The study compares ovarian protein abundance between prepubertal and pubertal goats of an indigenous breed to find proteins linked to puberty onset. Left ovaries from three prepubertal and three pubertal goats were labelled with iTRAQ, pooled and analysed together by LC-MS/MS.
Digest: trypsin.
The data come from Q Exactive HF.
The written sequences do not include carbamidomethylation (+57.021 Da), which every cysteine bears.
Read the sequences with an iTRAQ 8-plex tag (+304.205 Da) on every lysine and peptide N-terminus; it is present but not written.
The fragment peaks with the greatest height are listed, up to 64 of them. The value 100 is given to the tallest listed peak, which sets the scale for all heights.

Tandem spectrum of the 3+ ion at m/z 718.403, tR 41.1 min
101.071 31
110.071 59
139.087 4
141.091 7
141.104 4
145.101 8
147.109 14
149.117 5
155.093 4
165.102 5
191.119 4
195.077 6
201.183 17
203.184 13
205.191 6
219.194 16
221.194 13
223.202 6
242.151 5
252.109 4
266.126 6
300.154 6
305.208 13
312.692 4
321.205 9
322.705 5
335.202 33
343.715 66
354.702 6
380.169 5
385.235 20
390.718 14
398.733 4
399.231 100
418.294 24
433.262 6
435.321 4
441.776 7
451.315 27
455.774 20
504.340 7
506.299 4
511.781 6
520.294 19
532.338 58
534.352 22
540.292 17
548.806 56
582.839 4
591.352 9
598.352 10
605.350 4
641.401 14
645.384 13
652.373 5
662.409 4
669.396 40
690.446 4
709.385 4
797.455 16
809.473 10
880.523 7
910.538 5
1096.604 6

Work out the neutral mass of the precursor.
2152.187 Da = 3 × (m/z − 1.00728).

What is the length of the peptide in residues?
The peptide has 13 residues.

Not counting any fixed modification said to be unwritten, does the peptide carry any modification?
Yes; oxidation on M12.

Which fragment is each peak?
451.32: y1 +K
598.35: y2 +M(+15.99)
418.29: b1 +L
532.34: b2 +N
669.40: b3 +H
335.20: b3 2+
797.46: b4 +Q
399.23: b4 2+
910.54: b5 +L
455.77: b5 2+
520.29: b6 2+ +E
1096.60: b7 +G
548.81: b7 2+
605.35: b8 2+ +L
534.35: y2-CH4SO
662.41: y3-CH4SO
709.39: y3-NH3
880.52: y5-CH4SO
652.37: b3-NH3
390.72: b4-NH3 2+
511.78: b6-NH3 2+
540.29: b7-NH3 2+
504.34: a2
641.40: a3
242.15: int(QL)
252.11: int(NH)
266.13: int(HQ)
300.15: int(LEG)
380.17: int(NHQ)
101.07: Q immonium
110.07: H immonium

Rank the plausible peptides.
LNHQLEGLAFQM(+15.99)K (prob. 99%)

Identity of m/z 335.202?
The ion observed at m/z 335.202 is b3 2+. It represents the first 3 residues (LNH), charge 2+.

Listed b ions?
b1, b2, b3, b4, b5, b6, b7 and b8.

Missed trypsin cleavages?
None.

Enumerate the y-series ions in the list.
y1 and y2.